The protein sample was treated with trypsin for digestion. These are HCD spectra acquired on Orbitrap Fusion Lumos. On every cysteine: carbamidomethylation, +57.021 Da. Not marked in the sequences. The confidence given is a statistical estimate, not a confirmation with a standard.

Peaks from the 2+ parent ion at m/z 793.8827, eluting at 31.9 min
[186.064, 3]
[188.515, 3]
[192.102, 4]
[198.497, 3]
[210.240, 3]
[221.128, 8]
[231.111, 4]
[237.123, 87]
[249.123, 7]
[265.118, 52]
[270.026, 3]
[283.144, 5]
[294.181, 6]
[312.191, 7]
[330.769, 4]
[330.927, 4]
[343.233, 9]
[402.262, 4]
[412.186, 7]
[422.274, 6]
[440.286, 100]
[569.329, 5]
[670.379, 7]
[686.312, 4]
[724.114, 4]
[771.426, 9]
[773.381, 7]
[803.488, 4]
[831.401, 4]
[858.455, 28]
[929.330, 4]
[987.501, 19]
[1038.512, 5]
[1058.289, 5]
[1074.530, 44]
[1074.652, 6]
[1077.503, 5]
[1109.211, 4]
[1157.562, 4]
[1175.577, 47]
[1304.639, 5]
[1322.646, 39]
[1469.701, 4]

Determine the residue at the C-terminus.
Lysine, K.

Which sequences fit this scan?
1. TYFTSESTTEPPVK, very high, 99%

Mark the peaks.
221.128 (int(FT-CO)), 231.111 (int(FT-H2O)), 237.123 (a2), 249.123 (int(FT)), 265.118 (b2), 294.181 (int(PPV)), 343.233 (y3), 412.186 (b3), 422.274 (y4-H2O), 440.286 (y4), 569.329 (y5), 670.379 (y6), 771.426 (y7), 858.455 (y8), 987.501 (y9), 1074.530 (y10), 1157.562 (y11-H2O), 1175.577 (y11), 1304.639 (y12-H2O), 1322.646 (y12)

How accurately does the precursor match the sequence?
The calculated m/z equals 793.8829; accordingly, the error equals -0.2 ppm.

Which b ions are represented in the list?
b2 and b3.

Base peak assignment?
The peak at m/z 440.286 is y4: the last 4 residues (PPVK), charge 1+.